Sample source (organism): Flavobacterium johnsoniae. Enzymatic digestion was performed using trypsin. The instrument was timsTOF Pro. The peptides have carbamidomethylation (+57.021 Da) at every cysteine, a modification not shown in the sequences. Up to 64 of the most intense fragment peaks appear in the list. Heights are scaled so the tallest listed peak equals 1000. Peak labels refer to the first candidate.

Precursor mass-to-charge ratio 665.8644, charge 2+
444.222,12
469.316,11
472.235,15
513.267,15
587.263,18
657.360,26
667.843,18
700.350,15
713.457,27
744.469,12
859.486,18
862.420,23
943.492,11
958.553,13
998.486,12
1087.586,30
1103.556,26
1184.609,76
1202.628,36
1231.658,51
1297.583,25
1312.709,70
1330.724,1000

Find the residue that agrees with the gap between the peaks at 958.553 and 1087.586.
A difference of 129.033 is observed; it matches glutamate (E), residue mass 129.043.

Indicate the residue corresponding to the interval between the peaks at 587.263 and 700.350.
They sit 113.087 apart, and that matches leucine or isoleucine (L/I) (residue mass 113.084).

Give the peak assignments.
b4 (472.235), b5 (587.263), prec-NH3^2+ (657.360), b6 (700.350), y6 (744.469), y7 (859.486), y8 (958.553), y9 (1087.586), b10 (1184.609), y10 (1202.628), prec (1330.724)

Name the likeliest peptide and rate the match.
KDEVDLNKIEK, probability 99%

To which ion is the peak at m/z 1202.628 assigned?
The ion at m/z 1202.628 is y10, corresponding to the last 10 residues (DEVDLNKIEK), charge 1+.